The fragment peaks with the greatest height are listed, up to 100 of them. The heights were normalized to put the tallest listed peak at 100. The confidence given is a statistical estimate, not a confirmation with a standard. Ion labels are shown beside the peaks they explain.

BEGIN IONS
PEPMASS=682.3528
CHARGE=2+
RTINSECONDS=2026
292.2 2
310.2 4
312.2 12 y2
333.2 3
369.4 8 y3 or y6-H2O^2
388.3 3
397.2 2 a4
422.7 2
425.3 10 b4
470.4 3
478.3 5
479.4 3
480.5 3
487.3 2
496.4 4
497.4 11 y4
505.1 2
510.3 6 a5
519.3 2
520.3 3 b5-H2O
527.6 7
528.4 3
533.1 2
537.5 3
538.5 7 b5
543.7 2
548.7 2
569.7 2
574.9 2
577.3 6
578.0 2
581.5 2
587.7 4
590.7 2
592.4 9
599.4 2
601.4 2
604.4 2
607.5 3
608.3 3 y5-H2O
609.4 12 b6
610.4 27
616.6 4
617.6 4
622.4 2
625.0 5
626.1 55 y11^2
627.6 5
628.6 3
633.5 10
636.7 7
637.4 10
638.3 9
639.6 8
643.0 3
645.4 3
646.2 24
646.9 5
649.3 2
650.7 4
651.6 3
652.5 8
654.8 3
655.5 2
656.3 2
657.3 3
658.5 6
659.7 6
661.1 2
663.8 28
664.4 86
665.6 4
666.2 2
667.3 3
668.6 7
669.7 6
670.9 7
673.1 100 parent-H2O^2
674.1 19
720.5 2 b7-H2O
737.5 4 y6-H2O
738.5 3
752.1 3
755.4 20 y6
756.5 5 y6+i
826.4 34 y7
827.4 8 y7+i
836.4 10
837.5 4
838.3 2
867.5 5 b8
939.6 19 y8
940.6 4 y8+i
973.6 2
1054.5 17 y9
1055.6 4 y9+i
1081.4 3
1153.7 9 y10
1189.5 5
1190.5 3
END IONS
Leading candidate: LPVDLAEEQGHR [very high]
Mods: none
Theoretical neutral mass: 1362.6892 Da
Share of listed intensity explained: 44%
Bonds covered: 8 of 11
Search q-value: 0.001
Measured neutral mass: 1362.691 Da
Residues the ladder does not order: Q9-G10, H11-R12

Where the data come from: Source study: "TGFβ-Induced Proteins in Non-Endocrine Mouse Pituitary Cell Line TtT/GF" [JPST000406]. The material is from Mus musculus. Recorded for this sample: strain: TtT/GF; material: cultured cells; silac mix: vehicle (light) and SB431542 TGFβ receptor I inhibitor (heavy); fraction: fraction 5. Digest: trypsin. Spectra were acquired on LTQ Orbitrap. Fragment masses are of low resolution, good to about 0.5 m/z.